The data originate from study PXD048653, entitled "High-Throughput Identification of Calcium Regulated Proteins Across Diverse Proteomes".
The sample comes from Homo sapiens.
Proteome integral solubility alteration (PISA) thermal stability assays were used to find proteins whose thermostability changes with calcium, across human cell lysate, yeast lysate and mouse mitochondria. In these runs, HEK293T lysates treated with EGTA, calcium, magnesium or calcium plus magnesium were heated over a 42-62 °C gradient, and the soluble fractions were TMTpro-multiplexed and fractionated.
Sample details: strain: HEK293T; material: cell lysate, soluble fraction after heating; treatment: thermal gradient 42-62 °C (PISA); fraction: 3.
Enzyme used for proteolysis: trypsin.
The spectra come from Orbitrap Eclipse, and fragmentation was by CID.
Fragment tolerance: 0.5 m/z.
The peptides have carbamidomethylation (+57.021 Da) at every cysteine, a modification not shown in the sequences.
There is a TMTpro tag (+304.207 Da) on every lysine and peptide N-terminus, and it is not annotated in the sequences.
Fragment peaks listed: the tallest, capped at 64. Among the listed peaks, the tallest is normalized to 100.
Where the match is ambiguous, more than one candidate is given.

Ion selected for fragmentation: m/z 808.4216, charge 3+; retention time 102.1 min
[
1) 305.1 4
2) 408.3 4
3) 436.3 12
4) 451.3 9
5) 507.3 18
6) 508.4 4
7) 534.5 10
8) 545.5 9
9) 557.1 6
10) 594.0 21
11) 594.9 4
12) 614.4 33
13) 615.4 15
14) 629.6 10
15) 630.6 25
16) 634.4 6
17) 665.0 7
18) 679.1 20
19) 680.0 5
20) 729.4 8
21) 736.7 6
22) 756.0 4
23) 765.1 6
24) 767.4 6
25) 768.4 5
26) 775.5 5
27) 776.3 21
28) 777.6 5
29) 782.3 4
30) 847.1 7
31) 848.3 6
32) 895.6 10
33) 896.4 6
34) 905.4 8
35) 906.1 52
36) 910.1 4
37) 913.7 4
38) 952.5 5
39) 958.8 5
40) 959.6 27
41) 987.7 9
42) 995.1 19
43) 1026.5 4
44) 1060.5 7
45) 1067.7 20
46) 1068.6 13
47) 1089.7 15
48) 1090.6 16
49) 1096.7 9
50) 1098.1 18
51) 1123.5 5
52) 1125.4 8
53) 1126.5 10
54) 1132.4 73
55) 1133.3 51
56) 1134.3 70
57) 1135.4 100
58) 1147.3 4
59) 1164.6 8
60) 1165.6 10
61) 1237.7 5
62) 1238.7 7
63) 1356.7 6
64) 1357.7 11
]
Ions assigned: no assignments
Top hit: unidentified
Measured neutral mass: 2422.243 Da